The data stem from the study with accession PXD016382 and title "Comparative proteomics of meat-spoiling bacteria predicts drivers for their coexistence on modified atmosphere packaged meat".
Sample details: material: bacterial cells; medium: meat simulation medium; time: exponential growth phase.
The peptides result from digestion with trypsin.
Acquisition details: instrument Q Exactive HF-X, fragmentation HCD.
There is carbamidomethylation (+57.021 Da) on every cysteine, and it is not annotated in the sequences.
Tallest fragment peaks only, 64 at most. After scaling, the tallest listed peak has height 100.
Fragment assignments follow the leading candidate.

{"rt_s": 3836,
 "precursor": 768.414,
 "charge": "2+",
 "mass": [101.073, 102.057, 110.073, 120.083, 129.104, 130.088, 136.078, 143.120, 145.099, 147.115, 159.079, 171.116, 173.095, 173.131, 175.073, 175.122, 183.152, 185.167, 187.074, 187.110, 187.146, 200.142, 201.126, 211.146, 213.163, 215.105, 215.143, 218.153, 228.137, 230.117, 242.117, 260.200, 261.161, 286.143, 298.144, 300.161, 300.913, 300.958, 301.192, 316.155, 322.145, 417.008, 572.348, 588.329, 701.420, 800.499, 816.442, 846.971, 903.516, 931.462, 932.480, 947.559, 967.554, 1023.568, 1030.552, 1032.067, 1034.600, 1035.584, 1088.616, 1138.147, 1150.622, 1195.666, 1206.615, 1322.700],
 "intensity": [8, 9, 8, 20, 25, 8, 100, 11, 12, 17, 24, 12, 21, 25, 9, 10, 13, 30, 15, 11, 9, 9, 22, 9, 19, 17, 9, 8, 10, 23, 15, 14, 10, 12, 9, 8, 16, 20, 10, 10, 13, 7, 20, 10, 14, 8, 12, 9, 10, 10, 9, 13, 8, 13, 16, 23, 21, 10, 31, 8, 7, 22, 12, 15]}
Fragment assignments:
- y1, 147.115
- y2, 218.153
- y7, 800.499
- y8, 947.559
- y9, 1034.600
- b2, 187.074
- y1-H2O, 129.104
- y1-NH3, 130.088
- y2-H2O, 200.142
- y2-NH3, 201.126
- a2, 159.079
- imm(Q), 101.073
- imm(E), 102.057
- imm(F), 120.083
Call: DADSLSFLQEIVAK, probable
Formula: C68H110N16O24 | Cleavages seen: 6 of 13 | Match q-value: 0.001 | Taxon: Carnobacterium maltaromaticum | Neutral mass: 1534.813 Da
Likely also present: TGYSTAVDVLEQLRPQAPIVDDILHYR (4+), giving y1 175.122, b3 322.145, y4 588.329, y5 701.420, y6 816.442